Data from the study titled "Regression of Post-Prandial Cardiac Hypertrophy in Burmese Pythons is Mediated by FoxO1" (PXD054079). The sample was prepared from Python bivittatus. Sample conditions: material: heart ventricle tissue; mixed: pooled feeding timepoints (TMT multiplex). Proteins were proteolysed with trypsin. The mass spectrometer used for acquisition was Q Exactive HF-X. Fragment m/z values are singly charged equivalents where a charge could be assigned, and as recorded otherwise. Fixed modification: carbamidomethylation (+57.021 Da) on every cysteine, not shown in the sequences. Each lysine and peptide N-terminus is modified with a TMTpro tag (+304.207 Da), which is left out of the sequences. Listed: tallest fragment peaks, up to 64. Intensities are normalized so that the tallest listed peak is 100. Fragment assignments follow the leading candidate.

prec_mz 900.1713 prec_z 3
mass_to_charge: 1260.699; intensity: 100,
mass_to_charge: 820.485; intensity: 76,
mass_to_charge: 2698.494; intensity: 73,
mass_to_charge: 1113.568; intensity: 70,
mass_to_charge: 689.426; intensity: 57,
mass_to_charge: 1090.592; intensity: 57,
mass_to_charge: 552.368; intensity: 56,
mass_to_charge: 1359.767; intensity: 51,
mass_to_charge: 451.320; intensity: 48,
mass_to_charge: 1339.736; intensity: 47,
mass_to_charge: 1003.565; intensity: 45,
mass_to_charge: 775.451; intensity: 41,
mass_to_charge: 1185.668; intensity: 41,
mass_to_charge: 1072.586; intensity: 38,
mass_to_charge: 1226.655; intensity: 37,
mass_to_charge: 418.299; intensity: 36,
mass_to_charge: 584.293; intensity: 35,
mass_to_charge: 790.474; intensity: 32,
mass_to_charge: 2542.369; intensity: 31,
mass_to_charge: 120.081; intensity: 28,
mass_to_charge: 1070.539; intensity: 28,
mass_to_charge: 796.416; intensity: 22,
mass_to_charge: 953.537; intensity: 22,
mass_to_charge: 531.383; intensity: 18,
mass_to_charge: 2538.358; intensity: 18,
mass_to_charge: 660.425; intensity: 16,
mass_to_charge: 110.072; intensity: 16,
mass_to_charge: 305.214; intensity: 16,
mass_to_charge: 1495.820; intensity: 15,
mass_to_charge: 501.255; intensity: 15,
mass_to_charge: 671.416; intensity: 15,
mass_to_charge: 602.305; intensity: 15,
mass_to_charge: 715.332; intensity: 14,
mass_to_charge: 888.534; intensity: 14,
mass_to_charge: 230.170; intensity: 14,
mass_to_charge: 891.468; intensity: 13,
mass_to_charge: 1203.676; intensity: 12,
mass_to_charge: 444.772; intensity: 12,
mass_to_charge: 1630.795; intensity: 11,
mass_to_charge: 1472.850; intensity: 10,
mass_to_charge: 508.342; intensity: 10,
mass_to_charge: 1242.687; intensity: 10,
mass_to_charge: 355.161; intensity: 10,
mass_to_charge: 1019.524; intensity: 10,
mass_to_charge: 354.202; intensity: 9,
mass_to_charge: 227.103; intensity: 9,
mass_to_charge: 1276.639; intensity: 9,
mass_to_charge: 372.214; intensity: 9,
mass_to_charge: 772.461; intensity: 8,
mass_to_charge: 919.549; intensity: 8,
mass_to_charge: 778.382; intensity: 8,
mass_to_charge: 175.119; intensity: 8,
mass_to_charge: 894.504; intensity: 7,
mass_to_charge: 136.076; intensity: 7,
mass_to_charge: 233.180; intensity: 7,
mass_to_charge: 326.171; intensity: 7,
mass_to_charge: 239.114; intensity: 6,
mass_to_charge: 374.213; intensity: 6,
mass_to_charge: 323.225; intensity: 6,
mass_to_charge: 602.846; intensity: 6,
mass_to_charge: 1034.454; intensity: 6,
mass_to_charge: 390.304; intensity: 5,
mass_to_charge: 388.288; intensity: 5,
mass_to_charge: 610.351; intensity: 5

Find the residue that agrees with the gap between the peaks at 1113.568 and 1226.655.
The gap is 113.087, which matches leucine or isoleucine (L/I), residue mass 113.084.

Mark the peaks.
110.072: imm. H, 136.076: imm. Y, 239.114: int(TH), 305.214: whole tag, 390.304: a1, 418.299: b1, 451.320: y1, 531.383: b2, 552.368: y2, 660.425: b3, 671.416: y3-H2O, 689.426: y3, 772.461: y4-H2O, 775.451: b4, 790.474: y4, 888.534: b5, 953.537: y5, 1003.565: b6, 1072.586: b7-H2O, 1090.592: b7, 1113.568: y6, 1185.668: b8-H2O, 1203.676: b8, 1226.655: y7, 1242.687: b9-H2O, 1260.699: b9, 1339.736: y8, 1359.767: b10, 1472.850: b11, 1495.820: y10, 2698.494: precursor

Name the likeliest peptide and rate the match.
1) ILEDLDSLGVLICYTHTK: 99%

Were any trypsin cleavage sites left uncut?
No.